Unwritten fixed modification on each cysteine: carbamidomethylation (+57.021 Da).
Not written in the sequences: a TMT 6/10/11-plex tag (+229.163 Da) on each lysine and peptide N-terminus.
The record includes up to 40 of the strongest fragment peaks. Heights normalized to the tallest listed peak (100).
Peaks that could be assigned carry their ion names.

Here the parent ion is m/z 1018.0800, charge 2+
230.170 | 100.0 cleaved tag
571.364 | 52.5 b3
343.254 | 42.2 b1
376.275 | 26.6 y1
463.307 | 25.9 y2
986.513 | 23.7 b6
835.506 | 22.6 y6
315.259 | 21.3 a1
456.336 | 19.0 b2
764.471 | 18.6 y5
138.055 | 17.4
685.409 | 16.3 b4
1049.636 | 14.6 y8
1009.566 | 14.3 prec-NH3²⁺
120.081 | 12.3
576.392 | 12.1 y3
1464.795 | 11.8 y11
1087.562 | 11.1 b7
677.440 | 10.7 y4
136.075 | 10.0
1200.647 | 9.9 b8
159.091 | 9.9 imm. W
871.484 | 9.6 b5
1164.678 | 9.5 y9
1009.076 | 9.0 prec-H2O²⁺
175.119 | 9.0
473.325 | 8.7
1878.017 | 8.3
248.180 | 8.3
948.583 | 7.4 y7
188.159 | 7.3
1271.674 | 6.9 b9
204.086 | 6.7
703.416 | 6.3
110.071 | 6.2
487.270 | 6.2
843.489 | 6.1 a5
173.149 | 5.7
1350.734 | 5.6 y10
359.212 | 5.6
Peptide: LLDNWDTLASTLSK
P(correct): 0.99
Other contenders: n/a
Mods: only the fixed ones
Error: +2.5 ppm
Matched intensity: 81%
Cleavages seen: 13 of 13
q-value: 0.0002
Taxon: Bos taurus
Measured neutral mass: 2034.145 Da
Residues the ladder does not order: none

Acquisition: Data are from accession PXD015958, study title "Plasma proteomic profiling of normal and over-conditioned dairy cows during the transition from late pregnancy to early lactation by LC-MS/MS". Species: Bos taurus. The sample: strain: Holstein; material: blood plasma. The digesting enzyme was trypsin. Analysis was carried out on Q Exactive Plus.